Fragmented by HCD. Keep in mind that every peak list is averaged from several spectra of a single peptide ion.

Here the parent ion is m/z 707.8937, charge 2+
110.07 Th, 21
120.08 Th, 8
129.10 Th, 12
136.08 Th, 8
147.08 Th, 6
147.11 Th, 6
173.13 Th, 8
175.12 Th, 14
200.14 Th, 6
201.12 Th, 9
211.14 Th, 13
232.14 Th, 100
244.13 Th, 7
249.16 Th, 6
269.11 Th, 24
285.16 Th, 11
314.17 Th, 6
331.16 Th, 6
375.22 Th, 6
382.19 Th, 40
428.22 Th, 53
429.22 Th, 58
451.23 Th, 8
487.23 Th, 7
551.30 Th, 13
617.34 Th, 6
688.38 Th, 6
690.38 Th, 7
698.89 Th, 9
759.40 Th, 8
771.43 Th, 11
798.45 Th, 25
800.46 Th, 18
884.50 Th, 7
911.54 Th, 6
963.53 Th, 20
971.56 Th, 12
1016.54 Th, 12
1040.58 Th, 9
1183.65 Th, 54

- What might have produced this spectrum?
  * AFRELPGLIADGR (prob. 0.99)

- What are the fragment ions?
  y1 = 175.12, y2 = 232.14, y8 = 798.45, y9 = 911.54, y10 = 1040.58, b3 = 375.22, b5 = 617.34, b8 = 884.50, b11 = 1183.65, b4-17 = 487.23, precursor-18^2+ = 698.89, LP internal = 211.14, immonium F = 120.08

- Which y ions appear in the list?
  y1, y2, y8, y9 and y10.